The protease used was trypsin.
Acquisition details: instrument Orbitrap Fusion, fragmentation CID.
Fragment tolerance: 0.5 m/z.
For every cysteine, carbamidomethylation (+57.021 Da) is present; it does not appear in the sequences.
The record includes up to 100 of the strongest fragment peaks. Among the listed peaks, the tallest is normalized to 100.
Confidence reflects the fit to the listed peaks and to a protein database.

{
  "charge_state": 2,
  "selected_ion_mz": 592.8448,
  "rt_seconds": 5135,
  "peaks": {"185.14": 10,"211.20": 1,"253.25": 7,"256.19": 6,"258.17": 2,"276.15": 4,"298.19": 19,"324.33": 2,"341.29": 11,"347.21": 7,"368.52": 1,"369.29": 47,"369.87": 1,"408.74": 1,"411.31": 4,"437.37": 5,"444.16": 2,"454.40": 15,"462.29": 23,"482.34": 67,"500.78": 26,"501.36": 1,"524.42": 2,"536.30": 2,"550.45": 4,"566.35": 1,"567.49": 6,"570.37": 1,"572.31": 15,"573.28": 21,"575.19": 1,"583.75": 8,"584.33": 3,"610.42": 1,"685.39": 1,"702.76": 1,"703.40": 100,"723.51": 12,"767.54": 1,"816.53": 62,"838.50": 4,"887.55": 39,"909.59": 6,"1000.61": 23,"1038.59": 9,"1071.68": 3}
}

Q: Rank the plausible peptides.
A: {"LALAIIQDAEK": "firm"}

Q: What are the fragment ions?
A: y6 at 703.40, b5 at 482.34, y7 at 816.53, b4 at 369.29, y8 at 887.55, y9^2+ at 500.78, y9 at 1000.61, y4 at 462.29, y5-NH3 at 573.28, b3 at 298.19, a5 at 454.40, y5-H2O at 572.31, b7 at 723.51, a4 at 341.29, b2 at 185.14, b10 at 1038.59, precursor-H2O^2+ at 583.75, y3 at 347.21, b9 at 909.59, a6 at 567.49, b8 at 838.50, y2 at 276.15, y10 at 1071.68, y6-H2O at 685.39